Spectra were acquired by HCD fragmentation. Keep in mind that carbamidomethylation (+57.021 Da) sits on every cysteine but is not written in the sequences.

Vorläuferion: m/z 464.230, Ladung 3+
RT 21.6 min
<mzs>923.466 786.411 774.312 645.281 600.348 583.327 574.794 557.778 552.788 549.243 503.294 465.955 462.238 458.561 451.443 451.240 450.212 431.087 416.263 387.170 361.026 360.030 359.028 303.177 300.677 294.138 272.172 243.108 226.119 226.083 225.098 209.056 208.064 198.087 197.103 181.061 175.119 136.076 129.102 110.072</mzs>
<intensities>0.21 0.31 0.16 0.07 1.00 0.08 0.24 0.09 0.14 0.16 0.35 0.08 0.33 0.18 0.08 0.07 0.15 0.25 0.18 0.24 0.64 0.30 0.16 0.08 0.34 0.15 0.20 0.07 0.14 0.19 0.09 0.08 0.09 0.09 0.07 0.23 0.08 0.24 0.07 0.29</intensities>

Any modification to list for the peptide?
The answer is no.

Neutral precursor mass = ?
Result 1389.668 Da; calc: (m/z − 1.00728) × 3.

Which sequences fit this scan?
QNPQHGEPSLQR [fairly confident]

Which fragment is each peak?
600.348 [y5] | 503.294 [y4] | 300.677 [y5²⁺] | 462.238 [y8²⁺] | 786.411 [y7] | 110.072 [imm. H] | 574.794 [y10²⁺] | 387.170 [b7-H2O²⁺] | 923.466 [y8] | 226.083 [b2-NH3] | 416.263 [y3] | 458.561 [precursor-NH3³⁺] | 774.312 [b7-NH3] | 549.243 [int. PQHGE] | 294.138 [b5-H2O²⁺] | 450.212 [b4-H2O] | 226.119 [int. PQ] | 225.098 [b2-H2O] | 175.119 [y1] | 303.177 [y2] | 243.108 [b2]

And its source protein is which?
Hepatocyte growth factor-like protein (MST1, P26927), residues 543 to 554.